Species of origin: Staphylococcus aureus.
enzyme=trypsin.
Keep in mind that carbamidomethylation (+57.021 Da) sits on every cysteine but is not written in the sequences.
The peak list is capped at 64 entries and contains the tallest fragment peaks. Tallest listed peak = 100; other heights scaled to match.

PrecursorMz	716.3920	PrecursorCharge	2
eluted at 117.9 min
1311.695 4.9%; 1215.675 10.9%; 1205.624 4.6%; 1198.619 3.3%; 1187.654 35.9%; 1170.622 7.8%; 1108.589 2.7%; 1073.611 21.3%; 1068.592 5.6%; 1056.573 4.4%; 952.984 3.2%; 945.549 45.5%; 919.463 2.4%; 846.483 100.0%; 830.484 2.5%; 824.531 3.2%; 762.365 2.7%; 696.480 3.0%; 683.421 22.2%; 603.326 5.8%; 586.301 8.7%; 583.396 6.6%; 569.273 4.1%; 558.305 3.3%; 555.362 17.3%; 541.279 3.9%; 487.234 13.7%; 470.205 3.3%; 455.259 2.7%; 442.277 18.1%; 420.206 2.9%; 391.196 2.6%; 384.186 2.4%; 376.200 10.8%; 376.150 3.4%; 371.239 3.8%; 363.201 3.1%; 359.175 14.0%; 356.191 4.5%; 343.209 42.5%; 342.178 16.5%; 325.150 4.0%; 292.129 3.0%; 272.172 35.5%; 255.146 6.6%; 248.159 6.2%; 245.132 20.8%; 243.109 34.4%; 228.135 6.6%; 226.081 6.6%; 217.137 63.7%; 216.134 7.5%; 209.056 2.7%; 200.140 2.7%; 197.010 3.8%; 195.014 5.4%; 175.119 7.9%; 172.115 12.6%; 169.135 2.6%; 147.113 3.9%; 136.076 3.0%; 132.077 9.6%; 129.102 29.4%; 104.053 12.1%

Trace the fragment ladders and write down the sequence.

The neutral mass is 1430.769 Da for the 2+ precursor at m/z 716.3920.

y ladder, starting at 19.018 for water plus a proton, read from the C-terminus:
y1 175.119: +156.101 = R
y2 272.172: +97.053 = P
y3 343.209: +71.037 = A
y4 442.277: +99.068 = V
y5 555.362: +113.085 = L/I
y6 683.421: +128.059 = Q
y7 846.483: +163.062 = Y
y8 945.549: +99.066 = V
y9 1073.611: +128.062 = Q
y10 1187.654: +114.043 = N
Step from the last y ion to MH+: 244.12 = a gap (could be F + P, or L/I + M, in either order)

b ladder as read from the N-terminus, with a proton (1.007) as the base:
b2 245.132: +244.125 = a gap (could be F + P, or L/I + M, in either order)
b3 359.175: +114.043 = N
b4 487.234: +128.059 = Q
b5 586.301: +99.067 = V

Together the steps give (244.125 Da)NQVYQLVAPR, with each open stretch written as its mass. Mass does not tell L from I, so L stands for either.

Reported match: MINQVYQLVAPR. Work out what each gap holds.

244.125 Da is MI, whose residues add up to 244.125.
Its calculated mass is 1430.770 Da, and the precursor gives 1430.769.

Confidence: 0.99
Matched peaks: 175.119 y1+, 272.172 y2+, 343.209 y3+, 442.277 y4+, 555.362 y5+, 683.421 y6+, 846.483 y7+, 945.549 y8+, 1073.611 y9+, 1187.654 y10+, 245.132 b2+, 359.175 b3+, 487.234 b4+, 586.301 b5+, 255.146 y2-NH3+, 1170.622 y10-NH3+, 470.205 b4-NH3+, 569.273 b5-NH3+, 217.137 a2+, 558.305 a5+, 200.140 internal-IN-CO, 228.135 internal-IN, 243.109 internal-NQ, 292.129 internal-YQ, 342.178 internal-NQV, 356.191 internal-INQ, 391.196 internal-QVY, 455.259 internal-INQV, 104.053 imm. M, 136.076 imm. Y